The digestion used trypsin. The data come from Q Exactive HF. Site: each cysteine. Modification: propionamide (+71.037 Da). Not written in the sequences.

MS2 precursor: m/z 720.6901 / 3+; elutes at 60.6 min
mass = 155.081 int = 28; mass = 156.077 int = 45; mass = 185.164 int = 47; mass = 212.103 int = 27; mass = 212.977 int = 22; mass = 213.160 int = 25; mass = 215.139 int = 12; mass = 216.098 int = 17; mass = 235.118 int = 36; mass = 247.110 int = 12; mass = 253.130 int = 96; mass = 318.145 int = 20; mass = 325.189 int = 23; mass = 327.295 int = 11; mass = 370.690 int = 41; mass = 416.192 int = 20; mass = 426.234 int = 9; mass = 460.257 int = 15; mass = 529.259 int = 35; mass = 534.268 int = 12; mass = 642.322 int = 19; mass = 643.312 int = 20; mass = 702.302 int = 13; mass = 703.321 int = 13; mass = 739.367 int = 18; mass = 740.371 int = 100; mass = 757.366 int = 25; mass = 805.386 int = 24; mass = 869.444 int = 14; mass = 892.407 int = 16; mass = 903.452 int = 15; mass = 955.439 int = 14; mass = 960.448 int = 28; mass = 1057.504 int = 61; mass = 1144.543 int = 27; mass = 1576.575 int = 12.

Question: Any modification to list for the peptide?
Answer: The answer is no.

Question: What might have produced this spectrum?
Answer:
- VLTESTGSIQSPGYPNIYPH | 0.99

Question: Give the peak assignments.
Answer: int. PG 155.081 | y1 156.077 | a2 185.164 | int. PN 212.103 | b2 213.160 | int. LT 215.139 | int. QS 216.098 | y2-H2O 235.118 | y2 253.130 | int. PGY 318.145 | int. PNI 325.189 | y6++ 370.690 | y3 416.192 | int. IQSP 426.234 | y9++ 529.259 | int. PGYPNI 642.322 | y5 643.312 | y6 740.371 | b8-H2O 757.366 | y8 960.448 | y9 1057.504 | y10 1144.543